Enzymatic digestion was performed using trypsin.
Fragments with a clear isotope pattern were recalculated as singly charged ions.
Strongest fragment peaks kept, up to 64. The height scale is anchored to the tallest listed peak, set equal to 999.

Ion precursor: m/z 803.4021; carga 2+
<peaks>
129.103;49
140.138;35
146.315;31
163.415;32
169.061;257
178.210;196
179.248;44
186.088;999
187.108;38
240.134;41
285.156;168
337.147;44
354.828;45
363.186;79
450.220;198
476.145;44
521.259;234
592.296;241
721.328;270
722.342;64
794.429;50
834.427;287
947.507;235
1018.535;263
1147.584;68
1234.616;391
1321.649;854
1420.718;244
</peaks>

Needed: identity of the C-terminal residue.
Lysine, symbol K.

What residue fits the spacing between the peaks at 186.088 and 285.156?
The difference is 99.068, which corresponds to valine (V), residue mass 99.068.

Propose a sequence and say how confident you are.
GQVSSEALLEAASTDK [high, 99%]

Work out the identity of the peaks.
  186.088 b2
  1321.649 y13
  1234.616 y12
  834.427 y8
  1018.535 y10
  169.061 b2-NH3
  1420.718 y14
  592.296 y6
  947.507 y9
  521.259 y5
  450.220 y4
  285.156 b3
  363.186 y3
  1147.584 y11
  129.103 y1-H2O
  187.108 internal-VS

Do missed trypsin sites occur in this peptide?
There are none.